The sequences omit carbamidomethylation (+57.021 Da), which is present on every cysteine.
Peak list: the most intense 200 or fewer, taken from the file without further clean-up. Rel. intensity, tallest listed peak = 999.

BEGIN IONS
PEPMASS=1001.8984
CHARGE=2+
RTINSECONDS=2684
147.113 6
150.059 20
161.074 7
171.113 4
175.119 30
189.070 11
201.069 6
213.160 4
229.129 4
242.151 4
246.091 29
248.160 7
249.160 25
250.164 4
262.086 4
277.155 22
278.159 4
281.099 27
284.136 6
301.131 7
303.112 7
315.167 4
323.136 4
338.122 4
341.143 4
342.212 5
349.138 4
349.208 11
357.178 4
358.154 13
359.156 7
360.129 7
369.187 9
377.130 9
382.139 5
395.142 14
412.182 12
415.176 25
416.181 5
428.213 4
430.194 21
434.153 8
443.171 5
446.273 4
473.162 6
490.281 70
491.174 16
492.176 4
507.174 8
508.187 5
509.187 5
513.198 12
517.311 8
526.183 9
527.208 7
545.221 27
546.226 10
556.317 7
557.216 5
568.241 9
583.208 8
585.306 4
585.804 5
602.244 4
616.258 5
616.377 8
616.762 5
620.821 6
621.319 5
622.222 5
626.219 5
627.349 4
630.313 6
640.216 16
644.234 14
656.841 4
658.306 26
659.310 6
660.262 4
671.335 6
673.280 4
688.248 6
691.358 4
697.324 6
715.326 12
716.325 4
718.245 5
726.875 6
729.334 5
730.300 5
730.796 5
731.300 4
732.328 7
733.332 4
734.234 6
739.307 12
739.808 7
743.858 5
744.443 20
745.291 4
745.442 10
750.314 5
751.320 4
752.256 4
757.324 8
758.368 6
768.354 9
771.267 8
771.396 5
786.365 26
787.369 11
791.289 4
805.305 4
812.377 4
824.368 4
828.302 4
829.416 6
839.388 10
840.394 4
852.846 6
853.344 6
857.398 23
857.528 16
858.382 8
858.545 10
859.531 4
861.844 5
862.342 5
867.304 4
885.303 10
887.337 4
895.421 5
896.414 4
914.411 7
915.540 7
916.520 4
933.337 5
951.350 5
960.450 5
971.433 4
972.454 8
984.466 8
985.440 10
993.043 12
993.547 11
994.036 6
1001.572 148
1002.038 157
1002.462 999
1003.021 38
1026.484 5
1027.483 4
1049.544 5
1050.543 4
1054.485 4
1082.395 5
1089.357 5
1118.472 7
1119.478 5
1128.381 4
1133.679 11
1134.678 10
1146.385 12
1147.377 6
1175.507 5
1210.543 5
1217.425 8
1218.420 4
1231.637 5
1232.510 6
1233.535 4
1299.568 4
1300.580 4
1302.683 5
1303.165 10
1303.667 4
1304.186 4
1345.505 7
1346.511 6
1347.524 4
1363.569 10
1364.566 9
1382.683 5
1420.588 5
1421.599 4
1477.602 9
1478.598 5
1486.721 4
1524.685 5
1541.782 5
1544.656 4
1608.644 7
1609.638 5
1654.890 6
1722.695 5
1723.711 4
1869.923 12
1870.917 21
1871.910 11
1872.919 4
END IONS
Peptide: DDKADLGAAGGM(+15.99)GGMGGMGGMM, probability 0.99
Elemental formula: C76H127N23O30S5 | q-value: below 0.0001 | Measured neutral mass: 2001.782 Da | Order not shown by the fragments: D1-A4
Assignments:
  150.059 y1
  281.099 y2
  338.122 y3
  395.142 y4
  526.183 y5
  583.208 y6
  640.216 y7
  771.267 y8
  885.303 y10
  1089.357 y12
  1146.385 y13
  1217.425 y14
  430.194 b4
  545.221 b5
  658.306 b6
  715.326 b7
  786.365 b8
  857.398 b9
  914.411 b10
  971.433 b11
  1118.472 b12
  1175.507 b13
  1232.510 b14
  1363.569 b15
  1420.588 b16
  1477.602 b17
  739.307 b17(2+)
  1608.644 b18
  1722.695 b20
  861.844 b20(2+)
  377.130 y4-H2O
  1082.395 y13-CH4SO
  341.143 b3-H2O
  412.182 b4-H2O
  527.208 b5-H2O
  697.324 b7-H2O
  768.354 b8-H2O
  839.388 b9-H2O
  1054.485 b12-CH4SO
  1299.568 b15-CH4SO
  673.280 b15-H2O(2+)
  730.300 b17-H2O(2+)
  1544.656 b18-CH4SO
  852.846 b20-H2O(2+)
  630.313 a6
  758.368 a8
  829.416 a9
  242.151 int. LGA
  246.091 int. GGM
  262.086 int. GGM(+15.99)
  303.112 int. GGMG
  315.167 int. DKA
  357.178 int. ADLG
  546.226 b5 13C
  659.310 b6 13C
  716.325 b7 13C
  730.796 b17-H2O(2+) 13C
  731.300 b17-H2O(2+) 13C2
  739.808 b17(2+) 13C
  787.369 b8 13C
  840.394 b9-H2O 13C
  853.344 b20-H2O(2+) 13C
  862.342 b20(2+) 13C
  1119.478 b12 13C
  1147.377 y13 13C
  1218.420 y14 13C
  1300.580 b15-CH4SO 13C
  1364.566 b15 13C
  1421.599 b16 13C
  1478.598 b17 13C
  1609.638 b18 13C
  1723.711 b20 13C

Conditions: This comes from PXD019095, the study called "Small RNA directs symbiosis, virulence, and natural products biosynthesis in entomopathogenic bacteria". Material from Photorhabdus laumondii was analysed. The digesting enzyme was trypsin. Data acquired on Q Exactive.